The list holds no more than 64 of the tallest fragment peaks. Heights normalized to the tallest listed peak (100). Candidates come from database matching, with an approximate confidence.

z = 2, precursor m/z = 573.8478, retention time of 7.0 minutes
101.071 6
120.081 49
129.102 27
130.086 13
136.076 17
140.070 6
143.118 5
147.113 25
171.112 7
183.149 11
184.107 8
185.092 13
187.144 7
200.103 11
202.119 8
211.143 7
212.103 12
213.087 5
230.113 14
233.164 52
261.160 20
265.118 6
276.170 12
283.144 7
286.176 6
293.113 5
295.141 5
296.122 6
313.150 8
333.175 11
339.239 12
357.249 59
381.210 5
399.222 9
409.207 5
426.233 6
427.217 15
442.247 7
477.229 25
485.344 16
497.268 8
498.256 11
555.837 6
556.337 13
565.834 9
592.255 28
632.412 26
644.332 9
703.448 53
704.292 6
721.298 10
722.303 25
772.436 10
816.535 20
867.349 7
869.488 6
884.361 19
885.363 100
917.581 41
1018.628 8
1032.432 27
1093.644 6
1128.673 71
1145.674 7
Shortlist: {"QTTLAFKPIK": 0.99}
Monoisotopic mass: 1145.6808 Da
Error: +0.2 ppm
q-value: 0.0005
Explained peaks: 147.11: y1 +K; 357.25: y3 +PI; 485.34: y4 +K; 632.41: y5 +F; 703.45: y6 +A; 816.54: y7 +L; 917.58: y8 +T; 1018.63: y9 +T; 230.11: b2 +QT; 129.10: y1-18; 130.09: y1-17; 339.24: y3-18; 212.10: b2-18; 213.09: b2-17; 313.15: b3-18; 426.23: b4-18; 427.22: b4-17; 497.27: b5-18; 498.26: b5-17; 772.44: b7-18; 869.49: b8-18; 101.07: a1; 202.12: a2; 286.18: internal TLA; 120.08: Imm-F

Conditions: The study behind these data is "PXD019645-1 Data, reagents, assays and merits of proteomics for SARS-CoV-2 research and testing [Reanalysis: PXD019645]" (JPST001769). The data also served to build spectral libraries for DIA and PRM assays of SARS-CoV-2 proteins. Cleaved with trypsin. The instrument used was Orbitrap Fusion Lumos.